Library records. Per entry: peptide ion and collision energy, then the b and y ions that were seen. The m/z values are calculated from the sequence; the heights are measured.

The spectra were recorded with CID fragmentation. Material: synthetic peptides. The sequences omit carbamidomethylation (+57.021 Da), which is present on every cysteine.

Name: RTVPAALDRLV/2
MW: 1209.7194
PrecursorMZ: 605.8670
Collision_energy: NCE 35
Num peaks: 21
231.17 3 y2+
258.16 2 b2+
357.22 10 b3+
387.27 76 y3+
427.76 11 y8++
454.28 2 b4+
477.29 13 y9++
490.79 95 b9++
502.30 3 y4+
525.31 11 b5+
527.82 6 y10++
547.33 58 b10++
596.35 50 b6+
615.38 3 y5+
686.42 5 y6+
709.44 19 b7+
757.46 3 y7+
824.46 100 b8+
854.51 32 y8+
953.58 10 y9+
1054.63 26 y10+

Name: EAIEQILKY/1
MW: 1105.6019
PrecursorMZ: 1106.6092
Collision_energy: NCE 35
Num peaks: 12
314.17 7 b3+
423.26 4 y3+
443.21 7 b4+
536.34 14 y4+
571.27 28 b5+
664.40 11 y5+
684.36 100 b6+
793.45 8 y6+
797.44 62 b7+
906.53 6 y7+
925.54 18 b8+
977.57 7 y8+

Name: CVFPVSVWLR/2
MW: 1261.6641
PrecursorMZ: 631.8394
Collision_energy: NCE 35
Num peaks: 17
260.11 31 b2+
288.20 2 y2+
407.17 41 b3+
428.76 4 y7++
474.28 11 y3+
502.29 24 y8++
504.23 1 b4+
573.35 4 y4+
603.30 10 b5+
660.38 8 y5+
690.33 2 b6+
759.45 3 y6+
789.40 5 b7+
856.50 100 y7+
975.48 2 b8+
1003.57 75 y8+
1088.56 3 b9+

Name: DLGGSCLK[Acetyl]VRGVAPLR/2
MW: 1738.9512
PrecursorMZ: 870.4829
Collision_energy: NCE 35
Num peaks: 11
385.26 3 y3+
456.29 3 y4+
575.87 1 y10++
612.38 6 y6+
655.89 1 y11++
756.43 1 y14++
812.97 100 y15++
1128.58 3 b10+
1284.67 2 b12+
1355.71 5 b13+
1565.85 3 b15+

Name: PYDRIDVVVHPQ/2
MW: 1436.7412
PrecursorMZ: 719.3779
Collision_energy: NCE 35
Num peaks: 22
244.13 37 y2+
381.19 8 y3+
430.22 2 b7++
480.26 7 y4+
529.29 5 b9++
532.25 19 b4+
579.32 5 y5+
589.32 4 y10++
597.82 35 b10++
645.34 3 b5+
646.34 14 b11++
670.85 8 y11++
678.39 14 y6+
760.36 19 b6+
793.42 2 y7+
859.43 9 b7+
906.50 3 y8+
958.50 13 b8+
1057.57 45 b9+
1177.63 3 y10+
1194.63 100 b10+
1291.68 2 b11+